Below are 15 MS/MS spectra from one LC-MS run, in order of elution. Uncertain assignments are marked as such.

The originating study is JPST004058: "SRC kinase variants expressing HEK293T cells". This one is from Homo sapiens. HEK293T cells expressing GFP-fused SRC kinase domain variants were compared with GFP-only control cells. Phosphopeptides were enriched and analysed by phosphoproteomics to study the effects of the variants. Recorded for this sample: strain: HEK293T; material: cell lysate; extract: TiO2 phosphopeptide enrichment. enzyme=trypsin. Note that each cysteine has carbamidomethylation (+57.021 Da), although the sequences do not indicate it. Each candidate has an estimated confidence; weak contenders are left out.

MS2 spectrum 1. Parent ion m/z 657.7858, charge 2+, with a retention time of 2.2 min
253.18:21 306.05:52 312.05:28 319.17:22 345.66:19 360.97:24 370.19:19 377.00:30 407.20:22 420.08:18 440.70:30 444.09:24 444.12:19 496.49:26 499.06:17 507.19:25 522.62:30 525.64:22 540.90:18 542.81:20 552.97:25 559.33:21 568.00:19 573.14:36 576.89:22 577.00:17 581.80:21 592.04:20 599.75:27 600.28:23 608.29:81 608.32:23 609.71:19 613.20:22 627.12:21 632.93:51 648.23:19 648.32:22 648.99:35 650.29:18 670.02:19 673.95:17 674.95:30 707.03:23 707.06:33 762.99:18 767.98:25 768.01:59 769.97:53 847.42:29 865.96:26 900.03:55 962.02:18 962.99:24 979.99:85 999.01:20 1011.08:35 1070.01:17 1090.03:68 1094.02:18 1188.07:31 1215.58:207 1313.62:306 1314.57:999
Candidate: SGRS(ph)PQEASSTK [35%] or S(ph)GRSPQEASSTK [20%] or something unlisted [45%]
Fragment matches (top candidate): precursor 1314.57; y8 847.42; b4-H3PO4 370.19

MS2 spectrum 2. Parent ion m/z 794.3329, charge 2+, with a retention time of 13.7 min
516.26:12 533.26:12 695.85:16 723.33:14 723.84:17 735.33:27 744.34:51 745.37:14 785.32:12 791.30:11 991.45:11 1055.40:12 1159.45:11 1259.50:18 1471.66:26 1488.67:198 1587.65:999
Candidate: RGDTS(ph)TEDIQEEK [50%] or RGDT(ph)STEDIQEEK [30%] or RGDTST(ph)EDIQEEK [5%]
Fragment matches (top candidate): precursor 1587.65; y6-NH3 744.34; y10 1259.50; y4 533.26; precursor-H2O(2+) 785.32; b9 1055.40; y8 991.45

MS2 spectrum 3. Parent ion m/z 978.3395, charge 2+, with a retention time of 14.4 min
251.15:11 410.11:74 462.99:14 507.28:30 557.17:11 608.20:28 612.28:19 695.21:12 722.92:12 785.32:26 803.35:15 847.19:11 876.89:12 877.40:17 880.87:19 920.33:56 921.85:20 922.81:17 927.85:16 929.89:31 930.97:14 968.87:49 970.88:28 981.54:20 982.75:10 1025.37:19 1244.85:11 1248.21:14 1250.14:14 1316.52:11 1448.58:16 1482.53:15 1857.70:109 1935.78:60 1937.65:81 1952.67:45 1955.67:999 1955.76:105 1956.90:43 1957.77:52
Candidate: GGHSSVSTES(ph)ESSSFHS(ph)S [10%] or GGHSSVSTESES(ph)SSFHS(ph)S [10%] or GGHSSVSTESESS(ph)SFHS(ph)S [5%] or GGHSSVSTESESSS(ph)FHS(ph)S [5%] or something unlisted [70%]
Fragment matches (top candidate): precursor 1955.67; y3 410.11; b7 612.28; b15-H3PO4 1448.58; y4 557.17

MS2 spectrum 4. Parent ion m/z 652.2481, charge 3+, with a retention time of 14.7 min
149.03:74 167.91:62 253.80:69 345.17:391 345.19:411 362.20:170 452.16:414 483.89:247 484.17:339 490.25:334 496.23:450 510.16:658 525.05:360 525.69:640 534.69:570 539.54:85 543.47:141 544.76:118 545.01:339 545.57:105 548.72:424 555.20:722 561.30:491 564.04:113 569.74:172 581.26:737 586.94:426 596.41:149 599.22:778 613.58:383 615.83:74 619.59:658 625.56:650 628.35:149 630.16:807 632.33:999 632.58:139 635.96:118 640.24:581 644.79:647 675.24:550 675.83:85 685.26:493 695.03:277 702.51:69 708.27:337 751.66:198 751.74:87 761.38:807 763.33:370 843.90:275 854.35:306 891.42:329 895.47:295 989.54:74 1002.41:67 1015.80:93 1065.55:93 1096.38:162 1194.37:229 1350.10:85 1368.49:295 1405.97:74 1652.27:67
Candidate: S(ph)KGDSDIS(ph)DEEAAQQSK [40%] or S(ph)KGDS(ph)DISDEEAAQQSK [25%] or SKGDS(ph)DIS(ph)DEEAAQQSK [20%]
Fragment matches (top candidate): y6 632.33; y7 761.38; precursor-H3PO4(3+) 619.59; y5 561.30; y3-NH3 345.17; b9-H3PO4(2+) 484.17; y4 490.25; b10 1194.37; y3 362.20; b10-H3PO4 1096.38

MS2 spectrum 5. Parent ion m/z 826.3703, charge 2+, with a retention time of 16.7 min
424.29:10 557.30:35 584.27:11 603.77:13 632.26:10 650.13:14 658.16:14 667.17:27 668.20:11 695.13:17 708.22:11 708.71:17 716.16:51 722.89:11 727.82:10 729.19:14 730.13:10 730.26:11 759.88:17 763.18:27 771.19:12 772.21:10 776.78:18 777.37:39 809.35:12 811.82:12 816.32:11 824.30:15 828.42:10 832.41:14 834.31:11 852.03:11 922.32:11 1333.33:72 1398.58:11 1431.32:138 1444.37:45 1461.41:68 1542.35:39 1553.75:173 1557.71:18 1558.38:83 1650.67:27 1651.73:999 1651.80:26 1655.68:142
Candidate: RPS(ph)QEEDTQSIGPK [45%] or RPSQEEDTQS(ph)IGPK [5%] or RPSQEEDT(ph)QSIGPK [5%] or something unlisted [45%]
Fragment matches (top candidate): precursor 1651.73; precursor-H3PO4(2+) 777.37; b7 922.32; y12 1398.58; y8-NH3 828.42

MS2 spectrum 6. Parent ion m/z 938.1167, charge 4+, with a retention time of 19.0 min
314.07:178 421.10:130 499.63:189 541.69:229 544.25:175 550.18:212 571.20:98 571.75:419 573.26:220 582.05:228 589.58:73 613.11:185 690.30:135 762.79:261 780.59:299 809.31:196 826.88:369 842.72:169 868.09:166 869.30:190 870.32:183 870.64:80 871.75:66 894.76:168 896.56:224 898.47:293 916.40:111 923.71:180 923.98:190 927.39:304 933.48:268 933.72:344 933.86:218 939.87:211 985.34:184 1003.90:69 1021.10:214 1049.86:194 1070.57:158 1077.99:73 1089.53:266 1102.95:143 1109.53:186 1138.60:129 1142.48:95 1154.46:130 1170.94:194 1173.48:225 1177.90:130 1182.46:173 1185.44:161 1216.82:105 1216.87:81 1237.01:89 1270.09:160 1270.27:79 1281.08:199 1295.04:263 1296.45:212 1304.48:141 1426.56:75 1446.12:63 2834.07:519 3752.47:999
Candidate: QRSDDES(ph)PSTSSGSS(ph)DADQRDPAAPEPEEQEER [10%] or QRSDDES(ph)PSTSSGS(ph)SDADQRDPAAPEPEEQEER [10%] or QRSDDES(ph)PSTSS(ph)GSSDADQRDPAAPEPEEQEER [10%] or QRSDDES(ph)PSTS(ph)SGSSDADQRDPAAPEPEEQEER [5%] or something unlisted [65%]
Fragment matches (top candidate): b26 2834.07; y9(2+) 571.75; y14(2+) 826.88; b9(2+) 541.69; precursor-NH3(4+) 933.86; b18(2+) 985.34; b24(2+) 1304.48; y5 690.30; y7 916.40; y9 1142.48; y26(2+) 1426.56

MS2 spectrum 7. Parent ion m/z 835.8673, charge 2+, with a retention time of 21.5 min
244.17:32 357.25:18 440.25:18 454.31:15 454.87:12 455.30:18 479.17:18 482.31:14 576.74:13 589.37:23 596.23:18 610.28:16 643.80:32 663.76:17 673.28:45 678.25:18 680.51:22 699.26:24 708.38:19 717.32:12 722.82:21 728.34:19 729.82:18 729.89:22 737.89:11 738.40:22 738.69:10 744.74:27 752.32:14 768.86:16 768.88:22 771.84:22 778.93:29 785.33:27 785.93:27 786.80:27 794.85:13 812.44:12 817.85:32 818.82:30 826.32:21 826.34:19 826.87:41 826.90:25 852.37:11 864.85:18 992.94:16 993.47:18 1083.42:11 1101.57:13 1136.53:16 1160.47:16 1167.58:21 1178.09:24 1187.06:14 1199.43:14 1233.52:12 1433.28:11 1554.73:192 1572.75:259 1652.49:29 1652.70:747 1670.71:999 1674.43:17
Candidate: EPVANS(ph)RESS(ph)PLPK [55%] or EPVANS(ph)RES(ph)SPLPK [25%] or EPVANSRES(ph)S(ph)PLPK [10%]
Fragment matches (top candidate): precursor 1670.71; y11(2+) 673.28; y2 244.17; y12(2+) 722.82; b6 678.25; y8 993.47; y3 357.25; y9 1160.47; y4 454.31; b10-H2O 1199.43

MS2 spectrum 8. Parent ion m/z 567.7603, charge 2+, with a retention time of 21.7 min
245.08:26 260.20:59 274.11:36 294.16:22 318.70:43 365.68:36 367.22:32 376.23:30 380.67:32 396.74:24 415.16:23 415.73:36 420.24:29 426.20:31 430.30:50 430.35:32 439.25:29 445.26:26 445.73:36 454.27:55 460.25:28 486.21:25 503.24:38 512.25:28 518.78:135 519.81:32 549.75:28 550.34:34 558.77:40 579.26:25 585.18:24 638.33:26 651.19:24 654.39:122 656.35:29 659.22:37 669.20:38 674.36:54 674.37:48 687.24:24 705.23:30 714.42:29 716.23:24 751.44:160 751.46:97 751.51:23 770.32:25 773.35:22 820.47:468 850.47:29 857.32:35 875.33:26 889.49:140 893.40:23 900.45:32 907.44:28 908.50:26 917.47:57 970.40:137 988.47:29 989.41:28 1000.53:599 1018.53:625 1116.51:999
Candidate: ES(ph)SPSHGLLK [65%] or ESS(ph)PSHGLLK [30%]
Fragment matches (top candidate): y8-H2O 820.47; y7 751.44; b9-H2O 970.40; precursor-H3PO4(2+) 518.78; y6 654.39; y2 260.20; y4 430.30; y6-H2O(2+) 318.70; y9(2+) 503.24; b9-H3PO4(2+) 445.73; b8-H2O 857.32; y5-NH3 550.34; y7-H2O(2+) 367.22; y7(2+) 376.23; b6 705.23; b8 875.33

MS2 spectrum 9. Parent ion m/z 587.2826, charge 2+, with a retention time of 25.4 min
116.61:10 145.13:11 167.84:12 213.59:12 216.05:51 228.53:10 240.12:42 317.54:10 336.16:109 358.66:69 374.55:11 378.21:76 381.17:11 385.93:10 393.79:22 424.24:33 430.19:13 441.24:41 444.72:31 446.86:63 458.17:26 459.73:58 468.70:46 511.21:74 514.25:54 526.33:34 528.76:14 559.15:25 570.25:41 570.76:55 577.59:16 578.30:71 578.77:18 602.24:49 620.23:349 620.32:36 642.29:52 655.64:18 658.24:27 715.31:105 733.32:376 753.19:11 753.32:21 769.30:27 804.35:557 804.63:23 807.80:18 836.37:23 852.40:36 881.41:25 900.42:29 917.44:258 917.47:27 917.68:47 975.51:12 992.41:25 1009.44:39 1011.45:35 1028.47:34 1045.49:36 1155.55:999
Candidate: QQLALY(ph)TEK [99%]
Fragment matches: y6 804.35; y5 733.32; y4 620.23; y7 917.44; y5-H2O 715.31; y8-H2O(2+) 514.25; b4 441.24; b8-H2O 1009.44; y8 1045.49; y8-NH3 1028.47; y7-NH3 900.42; int LY(ph)T 458.17; precursor-NH3(2+) 578.77

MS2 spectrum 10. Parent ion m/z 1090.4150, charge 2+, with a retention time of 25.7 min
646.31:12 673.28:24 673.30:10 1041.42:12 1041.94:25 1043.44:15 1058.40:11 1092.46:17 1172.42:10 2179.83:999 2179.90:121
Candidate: DAEDAVY(ph)GRDGYDYDGYR [30%] or DAEDAVYGRDGY(ph)DYDGYR [25%] or something unlisted [45%]
Fragment matches (top candidate): precursor 2179.83; precursor-H3PO4(2+) 1041.42; b10 1172.42; y5 673.30

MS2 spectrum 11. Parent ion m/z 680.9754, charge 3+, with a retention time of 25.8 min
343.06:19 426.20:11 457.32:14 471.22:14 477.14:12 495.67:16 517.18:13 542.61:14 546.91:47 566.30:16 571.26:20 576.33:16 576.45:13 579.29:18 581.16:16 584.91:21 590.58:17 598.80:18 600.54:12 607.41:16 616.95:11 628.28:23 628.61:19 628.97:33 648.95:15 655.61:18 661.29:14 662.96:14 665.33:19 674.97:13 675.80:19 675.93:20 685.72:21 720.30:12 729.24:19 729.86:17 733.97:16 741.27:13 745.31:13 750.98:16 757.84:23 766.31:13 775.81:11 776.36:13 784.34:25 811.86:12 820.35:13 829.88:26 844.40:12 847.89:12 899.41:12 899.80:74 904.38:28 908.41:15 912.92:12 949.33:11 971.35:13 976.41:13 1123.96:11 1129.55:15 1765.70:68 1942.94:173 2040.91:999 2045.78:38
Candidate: S(ph)AKSEESLTSLHAVDGDSK [65%] or SAKS(ph)EESLTSLHAVDGDSK [25%]
Fragment matches (top candidate): precursor 2040.91; b17(2+) 904.38; b12(2+) 675.80; y13(2+) 665.33; y14(2+) 729.86; y11 1129.55; precursor-H2O(3+) 674.97

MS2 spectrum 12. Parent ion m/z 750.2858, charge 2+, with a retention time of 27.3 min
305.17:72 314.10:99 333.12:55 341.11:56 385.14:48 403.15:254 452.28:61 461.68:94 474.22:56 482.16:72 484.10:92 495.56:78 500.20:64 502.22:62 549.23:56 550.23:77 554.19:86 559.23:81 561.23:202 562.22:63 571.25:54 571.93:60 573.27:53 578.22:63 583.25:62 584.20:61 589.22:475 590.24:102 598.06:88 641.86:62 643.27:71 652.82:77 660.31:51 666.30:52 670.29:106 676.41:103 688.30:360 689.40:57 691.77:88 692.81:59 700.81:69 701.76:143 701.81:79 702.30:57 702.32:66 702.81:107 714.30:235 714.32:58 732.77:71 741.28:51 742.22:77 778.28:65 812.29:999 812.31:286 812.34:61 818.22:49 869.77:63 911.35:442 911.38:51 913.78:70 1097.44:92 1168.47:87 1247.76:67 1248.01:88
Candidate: DSEAWVPDS(ph)EER [90%]
Fragment matches: y6 812.29; b5 589.22; y7 911.35; b6 688.30; b4 403.15; y6-H3PO4 714.30; a5 561.23; b6-H2O 670.29; b3-H2O 314.10; y8 1097.44; y9 1168.47; y4-H3PO4 502.22; precursor-H2O(2+) 741.28; b4-H2O 385.14

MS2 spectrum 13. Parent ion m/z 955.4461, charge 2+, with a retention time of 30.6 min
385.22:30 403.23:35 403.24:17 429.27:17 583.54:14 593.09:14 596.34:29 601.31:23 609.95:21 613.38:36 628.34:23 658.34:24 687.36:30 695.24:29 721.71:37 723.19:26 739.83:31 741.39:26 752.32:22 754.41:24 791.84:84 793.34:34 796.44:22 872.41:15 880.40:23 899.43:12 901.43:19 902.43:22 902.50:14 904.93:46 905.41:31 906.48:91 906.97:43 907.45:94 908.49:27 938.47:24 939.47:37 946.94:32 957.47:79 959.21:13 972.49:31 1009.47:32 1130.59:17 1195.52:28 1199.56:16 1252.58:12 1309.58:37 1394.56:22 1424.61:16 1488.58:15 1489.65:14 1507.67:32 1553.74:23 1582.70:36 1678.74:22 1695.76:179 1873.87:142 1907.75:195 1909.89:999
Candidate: TLLTGDGGGEATGS(ph)PLAQGK [75%] or TLLTGDGGGEAT(ph)GSPLAQGK [20%]
Fragment matches (top candidate): precursor 1909.89; y18 1695.76; precursor-H3PO4(2+) 906.48; y17(2+) 791.84; y19(2+) 904.93; y14 1309.58; y6 613.38; y17 1582.70; y4 403.23; precursor-NH3(2+) 946.94; y10 1009.47; b16 1507.67; y6-NH3 596.34; y12 1195.52; b7 658.34; b6 601.31; b15 1394.56; y18-NH3 1678.74; b10 901.43; b4 429.27; b14-H3PO4 1199.56; y15 1424.61; b16-H2O 1489.65

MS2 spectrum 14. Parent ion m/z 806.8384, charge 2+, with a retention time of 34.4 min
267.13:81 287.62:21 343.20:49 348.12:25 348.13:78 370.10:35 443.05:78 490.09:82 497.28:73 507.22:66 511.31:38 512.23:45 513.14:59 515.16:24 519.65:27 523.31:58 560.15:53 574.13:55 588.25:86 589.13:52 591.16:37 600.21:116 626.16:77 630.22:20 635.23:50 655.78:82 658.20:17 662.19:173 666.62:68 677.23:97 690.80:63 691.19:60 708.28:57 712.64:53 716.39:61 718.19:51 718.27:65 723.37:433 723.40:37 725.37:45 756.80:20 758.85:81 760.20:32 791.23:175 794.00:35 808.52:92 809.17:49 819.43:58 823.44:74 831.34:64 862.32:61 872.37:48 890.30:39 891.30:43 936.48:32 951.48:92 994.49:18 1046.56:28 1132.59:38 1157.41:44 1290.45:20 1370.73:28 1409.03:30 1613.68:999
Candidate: TMDY(ph)AEVSNTFVR [99%]
Fragment matches: y6 723.37; b6 791.23; b5 662.19; y8 951.48; y11(2+) 690.80; b7 13C 891.30; b7 890.30; b4 591.16; b3 348.12

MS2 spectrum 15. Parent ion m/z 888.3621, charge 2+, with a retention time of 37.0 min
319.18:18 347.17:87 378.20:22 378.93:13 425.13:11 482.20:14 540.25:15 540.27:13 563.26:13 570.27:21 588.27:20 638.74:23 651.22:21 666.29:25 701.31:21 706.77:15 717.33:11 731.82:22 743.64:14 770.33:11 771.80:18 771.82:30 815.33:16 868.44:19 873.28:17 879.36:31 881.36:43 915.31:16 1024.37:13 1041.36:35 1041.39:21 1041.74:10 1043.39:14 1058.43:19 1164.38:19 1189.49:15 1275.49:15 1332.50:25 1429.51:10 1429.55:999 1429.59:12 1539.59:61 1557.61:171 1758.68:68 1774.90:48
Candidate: FAQPGSFEY(ph)EYAMR [85%] or FAQPGSFEYEY(ph)AMR [5%]
Fragment matches (top candidate): y11 1429.55; y12 1557.61; b3 347.17; y12-H2O 1539.59; precursor-H2O(2+) 879.36; y10 1332.50; b6-H2O 570.27; y7 1041.39; b6 588.27; a3 319.18; y4 540.25; y11-NH3(2+) 706.77; y9 1275.49; b7-H2O 717.33